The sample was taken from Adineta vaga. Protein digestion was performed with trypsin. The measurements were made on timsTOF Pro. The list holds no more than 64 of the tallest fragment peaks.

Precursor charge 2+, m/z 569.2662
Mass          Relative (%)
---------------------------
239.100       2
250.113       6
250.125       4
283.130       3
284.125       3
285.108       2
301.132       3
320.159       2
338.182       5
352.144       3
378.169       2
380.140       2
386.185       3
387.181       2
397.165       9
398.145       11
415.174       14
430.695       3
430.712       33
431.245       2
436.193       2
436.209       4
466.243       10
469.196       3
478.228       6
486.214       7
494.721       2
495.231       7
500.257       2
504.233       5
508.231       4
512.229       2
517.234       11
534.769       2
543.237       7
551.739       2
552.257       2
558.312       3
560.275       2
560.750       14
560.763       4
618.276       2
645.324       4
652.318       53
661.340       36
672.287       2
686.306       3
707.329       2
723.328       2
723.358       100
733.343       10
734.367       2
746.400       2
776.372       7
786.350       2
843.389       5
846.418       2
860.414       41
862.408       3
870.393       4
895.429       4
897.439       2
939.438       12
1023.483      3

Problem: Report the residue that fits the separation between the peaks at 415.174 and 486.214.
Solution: The spacing of 71.040 matches alanine (A), whose residue mass is 71.037.

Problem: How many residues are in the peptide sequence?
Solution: Number of residues: 8.

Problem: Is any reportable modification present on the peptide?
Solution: The answer is no.

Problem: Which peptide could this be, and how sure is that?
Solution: NYHAWQYR
How sure: 99%

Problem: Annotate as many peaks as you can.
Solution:
338.182: y_2
466.243: y_3
652.318: y_4
723.358: y_5
860.414: y_6
430.712: y_6(2+)
1023.483: y_7
415.174: b_3
486.214: b_4
672.287: b_5
843.389: y_6-17
397.165: b_3-18
398.145: b_3-17
387.181: a_3
560.750: prec-17(2+)
301.132: internal YH
386.185: internal AWQ

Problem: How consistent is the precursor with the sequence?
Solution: m/z calculated: 569.2649. Resulting error: +2.3 ppm.